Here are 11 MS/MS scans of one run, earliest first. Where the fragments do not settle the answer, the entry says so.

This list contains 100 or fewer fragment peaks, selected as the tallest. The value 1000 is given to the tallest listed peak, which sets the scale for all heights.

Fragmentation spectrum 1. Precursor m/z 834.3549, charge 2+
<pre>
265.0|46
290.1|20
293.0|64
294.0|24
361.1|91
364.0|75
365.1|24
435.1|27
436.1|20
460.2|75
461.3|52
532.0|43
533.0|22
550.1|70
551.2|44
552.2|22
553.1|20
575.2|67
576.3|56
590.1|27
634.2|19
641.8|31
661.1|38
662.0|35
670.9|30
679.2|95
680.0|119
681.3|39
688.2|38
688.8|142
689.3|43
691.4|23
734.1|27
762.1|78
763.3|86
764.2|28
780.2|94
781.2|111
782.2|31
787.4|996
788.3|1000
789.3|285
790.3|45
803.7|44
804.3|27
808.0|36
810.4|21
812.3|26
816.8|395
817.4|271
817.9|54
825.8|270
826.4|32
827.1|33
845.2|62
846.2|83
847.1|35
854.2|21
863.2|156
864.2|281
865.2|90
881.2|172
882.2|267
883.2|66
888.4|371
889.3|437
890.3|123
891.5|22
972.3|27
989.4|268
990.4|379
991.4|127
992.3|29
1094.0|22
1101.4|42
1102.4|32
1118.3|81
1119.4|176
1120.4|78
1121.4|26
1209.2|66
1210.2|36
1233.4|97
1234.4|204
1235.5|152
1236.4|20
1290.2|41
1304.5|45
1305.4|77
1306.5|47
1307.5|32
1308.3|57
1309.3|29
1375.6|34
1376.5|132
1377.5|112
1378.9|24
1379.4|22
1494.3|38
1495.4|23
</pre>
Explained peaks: 290.1 is y2 | 361.1 is y3 | 460.2 is y4 | 575.2 is y5 | 787.4 is y7 | 888.4 is y8 | 989.4 is y9 | 1118.3 is y10 | 1233.4 is y11 | 1304.5 is y12 | 1375.6 is y13 | 688.8 is y13^2 | 293.0 is b2 | 364.0 is b3 | 435.1 is b4 | 550.1 is b5 | 679.2 is b6 | 780.2 is b7 | 881.2 is b8 | 972.3 is y9-NH3 | 1101.4 is y10-NH3 | 532.0 is b5-H2O | 661.1 is b6-H2O | 762.1 is b7-H2O | 863.2 is b8-H2O | 265.0 is a2 | 365.1 is b3 iso1 | 1102.4 is y10-NH3 iso1
Suggested sequence: YEAADETTPDDVADR
Probability correct: 99%
Other candidates: none found

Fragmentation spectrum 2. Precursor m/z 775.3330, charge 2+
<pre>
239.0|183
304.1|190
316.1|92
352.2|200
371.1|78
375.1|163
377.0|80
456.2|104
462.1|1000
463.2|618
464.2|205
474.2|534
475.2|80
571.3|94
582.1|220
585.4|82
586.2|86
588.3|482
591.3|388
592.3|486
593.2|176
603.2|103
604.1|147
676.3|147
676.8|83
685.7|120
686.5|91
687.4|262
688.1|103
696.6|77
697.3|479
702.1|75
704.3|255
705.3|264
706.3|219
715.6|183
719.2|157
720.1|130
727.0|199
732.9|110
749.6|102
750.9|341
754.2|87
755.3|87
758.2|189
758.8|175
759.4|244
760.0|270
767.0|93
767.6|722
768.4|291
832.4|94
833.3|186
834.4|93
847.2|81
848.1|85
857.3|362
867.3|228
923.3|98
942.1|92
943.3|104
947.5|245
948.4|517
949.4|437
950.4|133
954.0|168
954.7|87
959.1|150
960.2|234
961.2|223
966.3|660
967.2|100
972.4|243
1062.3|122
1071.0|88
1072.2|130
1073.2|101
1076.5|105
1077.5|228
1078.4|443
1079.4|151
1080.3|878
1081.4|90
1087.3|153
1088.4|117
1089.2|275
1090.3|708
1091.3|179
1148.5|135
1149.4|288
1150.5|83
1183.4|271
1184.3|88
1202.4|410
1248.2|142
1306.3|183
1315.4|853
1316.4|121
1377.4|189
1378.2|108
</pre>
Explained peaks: 304.1 is y2 | 462.1 is y4 | 591.3 is y5 | 704.3 is y6 | 832.4 is y7 | 947.5 is y8 | 1076.5 is y9 | 696.6 is y12^2 | 474.2 is b5 | 603.2 is b6 | 456.2 is b5-H2O | 375.1 is y3 or a4 | 687.4 is y6-NH3 or y12-H2O^2 | 475.2 is b5 iso1
Suggested sequence: SADEAEDQLESAER
Probability correct: 90%
Other candidates: none found

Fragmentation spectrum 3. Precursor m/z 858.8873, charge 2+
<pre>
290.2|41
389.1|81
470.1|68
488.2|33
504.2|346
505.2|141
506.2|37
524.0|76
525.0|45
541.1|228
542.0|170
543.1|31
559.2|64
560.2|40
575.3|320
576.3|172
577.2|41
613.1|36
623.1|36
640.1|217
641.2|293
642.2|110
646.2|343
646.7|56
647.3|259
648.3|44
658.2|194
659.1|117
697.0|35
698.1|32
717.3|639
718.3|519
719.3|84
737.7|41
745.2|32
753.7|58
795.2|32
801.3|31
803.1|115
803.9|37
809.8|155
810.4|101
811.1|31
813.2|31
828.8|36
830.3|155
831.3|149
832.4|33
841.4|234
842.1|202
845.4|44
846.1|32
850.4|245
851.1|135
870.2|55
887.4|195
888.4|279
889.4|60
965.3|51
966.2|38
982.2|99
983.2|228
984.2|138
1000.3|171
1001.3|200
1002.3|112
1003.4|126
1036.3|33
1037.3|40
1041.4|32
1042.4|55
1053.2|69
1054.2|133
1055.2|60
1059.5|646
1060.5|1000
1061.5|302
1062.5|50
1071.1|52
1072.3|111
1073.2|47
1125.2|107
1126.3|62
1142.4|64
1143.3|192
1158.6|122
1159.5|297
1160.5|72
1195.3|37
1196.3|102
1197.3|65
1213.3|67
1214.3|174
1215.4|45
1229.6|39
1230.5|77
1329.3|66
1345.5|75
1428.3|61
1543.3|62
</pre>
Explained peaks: 290.2 is y2 | 389.1 is y3 | 504.2 is y4 | 575.3 is y5 | 646.2 is y6 | 717.3 is y7 | 887.4 is y9 | 1059.5 is y11 | 1158.6 is y12 | 1229.6 is y13 | 488.2 is b4 | 559.2 is b5 | 658.2 is b6 | 1000.3 is b10 | 1142.4 is b12 | 1041.4 is y11-H2O | 1042.4 is y11-NH3 | 470.1 is b4-H2O | 541.1 is b5-H2O | 640.1 is b6-H2O | 641.2 is b6-NH3 | 813.2 is b8-NH3 | 870.2 is b9-NH3 | 830.3 is b8 or y8 | 505.2 is y4 iso1 | 642.2 is b6-NH3 iso1
Suggested sequence: ENEDAVGDGIAAADVDR
Probability correct: 99%
Other candidates: none found

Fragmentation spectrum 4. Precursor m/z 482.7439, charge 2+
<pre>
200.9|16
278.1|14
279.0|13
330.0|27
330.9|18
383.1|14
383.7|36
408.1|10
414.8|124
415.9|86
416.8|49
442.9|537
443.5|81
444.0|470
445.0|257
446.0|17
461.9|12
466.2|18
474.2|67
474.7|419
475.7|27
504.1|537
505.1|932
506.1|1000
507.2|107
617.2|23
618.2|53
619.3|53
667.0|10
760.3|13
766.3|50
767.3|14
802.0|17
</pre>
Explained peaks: 278.1 is y2 | 504.1 is y4 | 617.2 is y5 | 330.0 is b3-H2O | 474.7 is prec-NH3^2
Suggested sequence: EAFLPEMK
Probability correct: 60%
Other candidates: another sequence or form [40%]

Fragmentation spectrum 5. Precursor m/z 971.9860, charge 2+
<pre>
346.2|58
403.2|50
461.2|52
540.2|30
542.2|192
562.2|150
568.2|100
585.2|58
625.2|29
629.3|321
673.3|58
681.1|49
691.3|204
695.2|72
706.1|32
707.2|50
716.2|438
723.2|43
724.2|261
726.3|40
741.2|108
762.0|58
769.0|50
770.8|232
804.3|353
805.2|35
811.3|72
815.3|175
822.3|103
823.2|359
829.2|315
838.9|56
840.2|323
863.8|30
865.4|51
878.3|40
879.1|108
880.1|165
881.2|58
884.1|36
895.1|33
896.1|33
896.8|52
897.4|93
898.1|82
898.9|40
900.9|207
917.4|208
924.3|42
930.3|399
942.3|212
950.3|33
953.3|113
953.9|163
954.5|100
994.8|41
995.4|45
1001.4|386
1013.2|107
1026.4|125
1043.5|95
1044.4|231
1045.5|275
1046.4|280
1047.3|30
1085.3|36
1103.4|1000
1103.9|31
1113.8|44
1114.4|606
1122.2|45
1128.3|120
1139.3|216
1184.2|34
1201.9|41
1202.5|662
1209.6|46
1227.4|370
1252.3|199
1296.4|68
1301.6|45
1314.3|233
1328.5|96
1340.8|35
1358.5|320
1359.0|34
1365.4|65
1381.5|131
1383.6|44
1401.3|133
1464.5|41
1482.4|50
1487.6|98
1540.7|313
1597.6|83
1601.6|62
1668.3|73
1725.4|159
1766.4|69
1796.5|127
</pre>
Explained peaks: 346.2 is y4 | 461.2 is y5 | 562.2 is y6 | 691.3 is y7 | 804.3 is y8 | 917.4 is y9 | 1046.4 is y10 | 1103.4 is y11 | 1202.5 is y12 | 1301.6 is y13 | 1358.5 is y14 | 1487.6 is y15 | 1601.6 is y16 | 865.4 is y17^2 | 900.9 is y18^2 | 585.2 is b6 | 741.2 is b8 | 840.2 is b9 | 897.4 is b10 | 1026.4 is b11 | 1381.5 is b14 | 1597.6 is b16 | 673.3 is y7-H2O | 568.2 is b6-NH3 | 625.2 is b7-NH3 | 723.2 is b8-H2O | 724.2 is b8-NH3 | 822.3 is b9-H2O | 823.2 is b9-NH3 | 805.2 is y8 iso1 | 1047.3 is y10 iso1
Suggested sequence: AAAQNEGVVGEILETDAGAK
Probability correct: 99%
Other candidates: none found

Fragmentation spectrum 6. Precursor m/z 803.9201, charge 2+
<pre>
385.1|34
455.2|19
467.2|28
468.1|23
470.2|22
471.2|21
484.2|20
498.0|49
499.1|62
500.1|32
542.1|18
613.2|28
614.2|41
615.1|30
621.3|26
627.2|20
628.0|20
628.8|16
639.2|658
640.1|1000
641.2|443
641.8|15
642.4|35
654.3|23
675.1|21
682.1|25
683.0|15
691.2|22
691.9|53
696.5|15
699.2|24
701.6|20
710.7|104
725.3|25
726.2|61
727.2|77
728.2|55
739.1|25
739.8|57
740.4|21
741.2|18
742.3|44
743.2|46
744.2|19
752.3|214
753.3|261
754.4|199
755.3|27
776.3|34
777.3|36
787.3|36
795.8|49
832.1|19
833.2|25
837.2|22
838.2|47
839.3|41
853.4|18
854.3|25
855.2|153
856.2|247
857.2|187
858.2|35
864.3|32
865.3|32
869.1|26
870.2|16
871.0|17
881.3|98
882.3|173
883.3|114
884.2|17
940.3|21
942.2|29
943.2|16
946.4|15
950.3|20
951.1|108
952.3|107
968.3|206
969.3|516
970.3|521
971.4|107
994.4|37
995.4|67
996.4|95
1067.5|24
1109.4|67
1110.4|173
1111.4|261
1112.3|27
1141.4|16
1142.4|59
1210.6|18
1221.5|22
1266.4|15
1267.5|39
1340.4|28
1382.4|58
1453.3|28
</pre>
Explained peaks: 542.1 is y5 | 639.2 is y6 | 752.3 is y7 | 881.3 is y8 | 994.4 is y9 | 1109.4 is y10 | 613.2 is b6 | 726.2 is b7 | 968.3 is b9 | 621.3 is y6-H2O | 837.2 is b8-H2O | 470.2 is a5
Suggested sequence: ILDGVDLEIPSGEIH
Probability correct: 99%
Other candidates: none found

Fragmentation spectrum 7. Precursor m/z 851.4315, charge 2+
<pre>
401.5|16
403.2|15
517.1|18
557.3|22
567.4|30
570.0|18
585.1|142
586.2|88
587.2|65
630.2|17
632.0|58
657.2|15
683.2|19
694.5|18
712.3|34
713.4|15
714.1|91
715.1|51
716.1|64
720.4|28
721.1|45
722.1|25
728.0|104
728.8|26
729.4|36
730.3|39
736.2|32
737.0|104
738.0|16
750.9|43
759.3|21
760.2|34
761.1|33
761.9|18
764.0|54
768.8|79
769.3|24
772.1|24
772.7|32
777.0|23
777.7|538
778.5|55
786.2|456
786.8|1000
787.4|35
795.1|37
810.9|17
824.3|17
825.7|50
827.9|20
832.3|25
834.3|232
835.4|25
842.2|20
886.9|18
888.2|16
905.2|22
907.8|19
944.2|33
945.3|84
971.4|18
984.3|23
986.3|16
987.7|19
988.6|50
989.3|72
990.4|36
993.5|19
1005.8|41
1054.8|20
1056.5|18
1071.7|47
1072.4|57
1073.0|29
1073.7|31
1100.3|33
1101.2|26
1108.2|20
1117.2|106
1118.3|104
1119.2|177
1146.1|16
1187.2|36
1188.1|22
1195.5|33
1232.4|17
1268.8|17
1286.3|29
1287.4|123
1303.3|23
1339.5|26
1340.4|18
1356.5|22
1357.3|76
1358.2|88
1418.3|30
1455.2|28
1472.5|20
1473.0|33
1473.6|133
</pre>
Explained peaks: 759.3 is y8 | 1117.2 is y11 | 585.1 is b6 | 714.1 is b7 | 1356.5 is b14 | 1100.3 is y11-NH3 | 1339.5 is b14-NH3 | 557.3 is a6 | 715.1 is b7 iso1 | 1101.2 is y11-NH3 iso1 | 1340.4 is b14-NH3 iso1
Suggested sequence: AITDALEQTGADVADVL
Probability correct: 65%
Other candidates: another sequence or form [35%]

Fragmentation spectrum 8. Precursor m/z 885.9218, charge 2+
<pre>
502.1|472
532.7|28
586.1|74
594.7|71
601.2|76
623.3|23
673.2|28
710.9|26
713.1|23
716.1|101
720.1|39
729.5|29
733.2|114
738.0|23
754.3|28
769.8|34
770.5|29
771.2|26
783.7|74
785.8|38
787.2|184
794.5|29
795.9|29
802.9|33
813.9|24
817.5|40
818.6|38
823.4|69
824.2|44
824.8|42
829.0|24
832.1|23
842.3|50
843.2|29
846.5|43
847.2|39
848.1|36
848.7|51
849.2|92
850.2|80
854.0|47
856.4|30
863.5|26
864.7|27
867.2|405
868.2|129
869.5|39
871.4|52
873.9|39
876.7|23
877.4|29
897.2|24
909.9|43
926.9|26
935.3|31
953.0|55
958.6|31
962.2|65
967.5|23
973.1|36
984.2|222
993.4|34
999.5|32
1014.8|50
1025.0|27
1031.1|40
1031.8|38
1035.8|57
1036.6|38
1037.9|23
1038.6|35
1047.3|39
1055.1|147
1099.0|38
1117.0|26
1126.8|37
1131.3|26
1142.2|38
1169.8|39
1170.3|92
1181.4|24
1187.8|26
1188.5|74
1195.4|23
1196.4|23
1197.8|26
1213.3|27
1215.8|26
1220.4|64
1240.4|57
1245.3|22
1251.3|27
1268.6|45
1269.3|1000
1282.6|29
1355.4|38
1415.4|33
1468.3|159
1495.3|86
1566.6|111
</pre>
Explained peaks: 502.1 is y4 | 601.2 is y5 | 716.1 is y6 | 787.2 is y7 | 1415.4 is y13 | 984.2 is b9 | 1055.1 is b10 | 1170.3 is b11 | 1269.3 is b12 | 1495.3 is b14 | 1566.6 is b15 | 867.2 is b8-H2O | 1251.3 is b12-H2O | 868.2 is b8-H2O iso1
Suggested sequence: ELIEGDLDVADVPEAW
Probability correct: 98%
Other candidates: none found

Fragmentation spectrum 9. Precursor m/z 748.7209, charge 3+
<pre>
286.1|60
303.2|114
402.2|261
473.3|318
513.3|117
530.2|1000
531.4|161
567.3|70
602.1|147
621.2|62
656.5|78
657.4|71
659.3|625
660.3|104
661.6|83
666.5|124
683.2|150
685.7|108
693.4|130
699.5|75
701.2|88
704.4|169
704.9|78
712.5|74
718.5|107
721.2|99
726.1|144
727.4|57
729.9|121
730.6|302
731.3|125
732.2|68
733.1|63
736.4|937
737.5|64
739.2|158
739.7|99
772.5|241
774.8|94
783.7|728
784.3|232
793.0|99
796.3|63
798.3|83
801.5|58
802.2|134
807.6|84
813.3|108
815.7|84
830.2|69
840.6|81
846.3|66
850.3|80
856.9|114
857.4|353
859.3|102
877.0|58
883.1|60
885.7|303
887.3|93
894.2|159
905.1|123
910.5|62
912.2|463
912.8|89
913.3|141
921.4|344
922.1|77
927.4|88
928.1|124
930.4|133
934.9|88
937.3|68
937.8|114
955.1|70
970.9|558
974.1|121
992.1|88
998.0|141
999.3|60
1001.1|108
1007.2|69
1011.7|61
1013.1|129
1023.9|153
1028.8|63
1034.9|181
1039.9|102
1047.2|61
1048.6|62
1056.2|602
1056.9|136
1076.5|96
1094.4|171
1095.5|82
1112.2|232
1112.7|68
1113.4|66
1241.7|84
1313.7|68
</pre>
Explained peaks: 303.2 is y2 | 402.2 is y3 | 473.3 is y4 | 530.2 is y5 | 659.3 is y6 | 666.5 is y12^2 | 830.2 is y15^2 | 887.3 is y16^2 | 1001.1 is y18^2 | 813.3 is b7 | 1112.7 is b10 | 1241.7 is b11 | 685.7 is b12^2 | 736.4 is b13^2 | 793.0 is b14^2 | 857.4 is b15^2 | 885.7 is b16^2 | 921.4 is b17^2 | 970.9 is b18^2 | 1034.9 is b19^2 | 286.1 is y2-NH3 | 513.3 is y5-NH3 | 1313.7 is y12-H2O | 1048.6 is y19-H2O^2 | 567.3 is b5-H2O | 796.3 is b7-NH3 | 727.4 is b13-H2O^2 | 783.7 is b14-H2O^2 | 877.0 is b16-H2O^2 | 772.5 is y7 or y14^2 | 660.3 is y6 iso1
Suggested sequence: EILNDDLVTVEETLEGAVQR selected as M+1
Probability correct: 99%
Other candidates: none found

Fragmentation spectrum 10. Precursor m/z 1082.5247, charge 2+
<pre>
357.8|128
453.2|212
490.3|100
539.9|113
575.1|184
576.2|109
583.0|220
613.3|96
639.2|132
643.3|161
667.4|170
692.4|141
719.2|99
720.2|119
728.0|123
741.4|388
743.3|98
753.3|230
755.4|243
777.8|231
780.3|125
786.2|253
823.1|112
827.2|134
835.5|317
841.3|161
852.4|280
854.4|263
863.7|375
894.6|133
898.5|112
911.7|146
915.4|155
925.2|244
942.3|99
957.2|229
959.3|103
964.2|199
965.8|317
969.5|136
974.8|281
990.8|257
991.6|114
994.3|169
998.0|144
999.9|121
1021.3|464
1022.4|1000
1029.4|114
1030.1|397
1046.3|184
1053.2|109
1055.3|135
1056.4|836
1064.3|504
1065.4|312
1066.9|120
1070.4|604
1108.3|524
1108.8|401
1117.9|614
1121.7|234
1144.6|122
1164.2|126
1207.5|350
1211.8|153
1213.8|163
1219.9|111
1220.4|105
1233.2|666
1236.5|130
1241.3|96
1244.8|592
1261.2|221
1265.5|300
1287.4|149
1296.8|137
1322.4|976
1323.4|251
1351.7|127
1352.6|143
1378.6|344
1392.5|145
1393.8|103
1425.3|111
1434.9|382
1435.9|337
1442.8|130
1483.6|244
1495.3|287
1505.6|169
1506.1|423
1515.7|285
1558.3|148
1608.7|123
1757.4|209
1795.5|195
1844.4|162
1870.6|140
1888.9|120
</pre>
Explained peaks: 490.3 is y4 | 720.2 is y6 | 835.5 is y7 | 1021.3 is y9 | 1108.3 is y10 | 1207.5 is y11 | 1322.4 is y12 | 841.3 is b8 | 1055.3 is b10 | 453.2 is b4-H2O | 639.2 is b6-H2O | 1323.4 is y12 iso1
Suggested sequence: ELLDDAAIDVSADDTETLEK selected as M+1
Probability correct: 85%
Other candidates: another sequence or form [15%]

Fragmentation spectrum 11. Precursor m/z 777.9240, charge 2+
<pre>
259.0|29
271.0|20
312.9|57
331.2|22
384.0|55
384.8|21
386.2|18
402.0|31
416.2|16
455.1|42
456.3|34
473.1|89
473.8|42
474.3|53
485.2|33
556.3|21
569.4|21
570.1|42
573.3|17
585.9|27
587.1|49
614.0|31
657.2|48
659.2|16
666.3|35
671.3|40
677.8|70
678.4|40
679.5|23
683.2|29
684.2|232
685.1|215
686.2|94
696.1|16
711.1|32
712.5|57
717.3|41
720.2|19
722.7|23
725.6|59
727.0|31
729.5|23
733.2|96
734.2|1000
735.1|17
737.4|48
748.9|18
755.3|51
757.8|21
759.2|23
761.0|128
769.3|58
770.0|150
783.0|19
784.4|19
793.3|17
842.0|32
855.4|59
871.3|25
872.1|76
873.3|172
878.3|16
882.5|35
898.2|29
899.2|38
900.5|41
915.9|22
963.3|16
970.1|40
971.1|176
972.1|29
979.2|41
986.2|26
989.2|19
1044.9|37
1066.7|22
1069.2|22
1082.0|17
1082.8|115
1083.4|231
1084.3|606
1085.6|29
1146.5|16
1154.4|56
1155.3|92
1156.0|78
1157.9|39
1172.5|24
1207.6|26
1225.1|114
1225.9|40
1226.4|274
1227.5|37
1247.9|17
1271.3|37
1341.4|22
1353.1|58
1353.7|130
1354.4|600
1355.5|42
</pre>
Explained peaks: 1082.8 is b11 | 1225.1 is b13 | 1353.1 is b14
Suggested sequence: DAVLDAVVDAIAAQLA
Probability correct: 60%
Other candidates: another sequence or form [40%]

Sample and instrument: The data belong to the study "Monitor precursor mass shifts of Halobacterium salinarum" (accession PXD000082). Species in the dataset: Halobacterium salinarum and Homo sapiens. The study monitors systematic precursor mass shifts in high-resolution LC-MS/MS proteomics data, using tryptic digests of Halobacterium salinarum NRC-1 lysates, including a gas vesicle-depleted lysate, and human lung adenocarcinoma cell line lysates. This run is a gas vesicle-depleted lysate of H. salinarum NRC-1. The sample: strain: NRC-1; material: gas vesicle-depleted cell lysate; medium: complex Halobacterium medium with trace metals (CM+). Protease: trypsin. Instrument used: LTQ Orbitrap. Fragmentation used: CID. MS2 resolution: low (0.5 m/z tolerance).